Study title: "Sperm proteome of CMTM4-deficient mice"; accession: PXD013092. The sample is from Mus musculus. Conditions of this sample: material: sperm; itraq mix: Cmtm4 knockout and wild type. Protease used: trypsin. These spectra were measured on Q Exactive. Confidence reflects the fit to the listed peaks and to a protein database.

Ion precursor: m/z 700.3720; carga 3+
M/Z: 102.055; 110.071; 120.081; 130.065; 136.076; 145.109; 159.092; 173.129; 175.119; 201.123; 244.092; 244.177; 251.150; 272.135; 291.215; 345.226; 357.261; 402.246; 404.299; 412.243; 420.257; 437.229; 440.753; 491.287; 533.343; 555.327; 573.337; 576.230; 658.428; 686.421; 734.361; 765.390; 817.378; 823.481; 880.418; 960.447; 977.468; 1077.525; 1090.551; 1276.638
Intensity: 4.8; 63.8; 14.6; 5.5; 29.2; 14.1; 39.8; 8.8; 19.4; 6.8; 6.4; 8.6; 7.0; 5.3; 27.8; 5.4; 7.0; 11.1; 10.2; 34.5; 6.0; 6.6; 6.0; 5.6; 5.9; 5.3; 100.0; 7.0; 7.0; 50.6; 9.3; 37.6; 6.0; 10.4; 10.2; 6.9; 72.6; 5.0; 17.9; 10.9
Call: [iTRAQ4plex]-VITDIHWLPDSFEINR - near certain, 99%
Molecular formula: C94[13C]3H147N24[15N]O27; Mass error: -1.3 ppm; Cleavages seen: 11 of 15; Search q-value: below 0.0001; From protein: Dynein axonemal intermediate chain 3 (Dnai3, B2RY71); Residues: 484-499; Neutral mass: 2098.094 Da; Order not fixed by the main ion series: T3-D4, S11-E13, I14-N15
Annotated peaks: 573.34 -> b4, 977.47 -> y8, 110.07 -> immonium H, 686.42 -> b5, 159.09 -> immonium W, 765.39 -> y6, 412.24 -> b6^2, 175.12 -> y1, 1090.55 -> y9, 120.08 -> immonium F, 145.11 -> tag ion, 402.25 -> y3, 1276.64 -> y10, 823.48 -> b6, 880.42 -> y7, 244.18 -> b1, 658.43 -> a5, 576.23 -> internal PDSFE, 357.26 -> b2, 251.15 -> internal IH, 960.45 -> y8-NH3, 437.23 -> internal IHW, 272.14 -> y2-NH3, 555.33 -> b4-H2O, 102.06 -> immonium E